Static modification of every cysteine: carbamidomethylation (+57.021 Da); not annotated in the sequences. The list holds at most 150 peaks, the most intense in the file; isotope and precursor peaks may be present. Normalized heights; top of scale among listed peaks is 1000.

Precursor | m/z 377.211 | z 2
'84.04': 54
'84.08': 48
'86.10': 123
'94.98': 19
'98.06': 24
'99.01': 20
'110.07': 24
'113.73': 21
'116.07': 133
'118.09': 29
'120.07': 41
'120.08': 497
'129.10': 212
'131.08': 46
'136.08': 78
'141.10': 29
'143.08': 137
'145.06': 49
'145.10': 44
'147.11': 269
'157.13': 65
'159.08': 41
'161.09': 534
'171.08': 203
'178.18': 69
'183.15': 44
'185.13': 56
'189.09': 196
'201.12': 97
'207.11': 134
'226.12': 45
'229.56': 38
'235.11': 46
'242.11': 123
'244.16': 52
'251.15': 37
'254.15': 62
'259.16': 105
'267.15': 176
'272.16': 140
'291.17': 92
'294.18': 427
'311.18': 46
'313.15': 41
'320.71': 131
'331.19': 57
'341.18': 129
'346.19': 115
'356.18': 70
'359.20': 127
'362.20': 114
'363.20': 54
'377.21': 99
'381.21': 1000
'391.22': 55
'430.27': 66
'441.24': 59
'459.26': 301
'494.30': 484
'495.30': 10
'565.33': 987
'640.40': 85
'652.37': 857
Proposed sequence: TSAISFK (confidence 0.99)
Chemical formula: C34H56N8O11; Calculated mass: 752.4069 Da; From protein: Fatty acid-binding protein, muscle (fabp, Q8INK3); Precursor neutral mass: 752.407 Da; Stretches of unproven order: none
Ion assignments: y1 (147.11); y2 (294.18); y3 (381.21); y4 (494.30); y5 (565.33); y6 (652.37); b2 (189.09); y1-H2O (129.10); y3-H2O (363.20); b2-H2O (171.08); b3-H2O (242.11); a2 (161.09); precursor 2+ (377.21); SA-CO internal (131.08); AI-CO internal (157.13); SA internal (159.08); AI internal (185.13); IS internal (201.12); SF-CO internal (207.11); SF internal (235.11); SAI internal (272.16); K-NH3 immonium (84.08); L/I immonium (86.10); F immonium (120.08); y4 isotope (495.30)

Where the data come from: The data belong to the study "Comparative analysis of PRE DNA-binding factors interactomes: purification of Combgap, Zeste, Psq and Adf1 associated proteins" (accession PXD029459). Sampled organism(s): Drosophila melanogaster. Sample details: strain: S2 cells; material: nuclear extract; extract: immunoprecipitation eluate. Digestion enzyme: trypsin. Instrument = Orbitrap Fusion Lumos.